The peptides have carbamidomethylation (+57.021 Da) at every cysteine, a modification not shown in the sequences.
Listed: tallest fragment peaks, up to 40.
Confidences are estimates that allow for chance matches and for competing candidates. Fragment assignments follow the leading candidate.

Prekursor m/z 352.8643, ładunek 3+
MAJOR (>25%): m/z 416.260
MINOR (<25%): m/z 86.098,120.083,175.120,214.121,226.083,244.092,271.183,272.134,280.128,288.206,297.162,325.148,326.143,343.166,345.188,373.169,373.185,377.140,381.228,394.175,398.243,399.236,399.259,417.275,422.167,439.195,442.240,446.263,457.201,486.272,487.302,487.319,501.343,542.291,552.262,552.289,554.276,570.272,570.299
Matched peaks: y1 +R (175.120), y2 +I (288.206), y3 +Q (416.260), y4 +A (487.302), b2 +EN (244.092), b3 +V (343.166), b4 +N (457.201), b5 +L (570.299), y2-NH3 (271.183), y3-NH3 (399.236), b2-H2O (226.083), b3-H2O (325.148), b4-H2O (439.195), b5-H2O (552.289), int. NV (214.121), int. VNLA (398.243), Imm-L/I (86.098)
Proposed peptides: {"ENVNLAQIR": 0.99}
Mods: none
Monoisotopic mass: 1055.5724 Da
Bond coverage: 7 of 8
Protein: Coatomer subunit delta (ARCN1, P48444)
Organism: Homo sapiens
Order taken from the database: E1-N2

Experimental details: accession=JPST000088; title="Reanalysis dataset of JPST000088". Biological source: Homo sapiens. Protease for the digest: trypsin. Acquisition was done on TripleTOF 5600.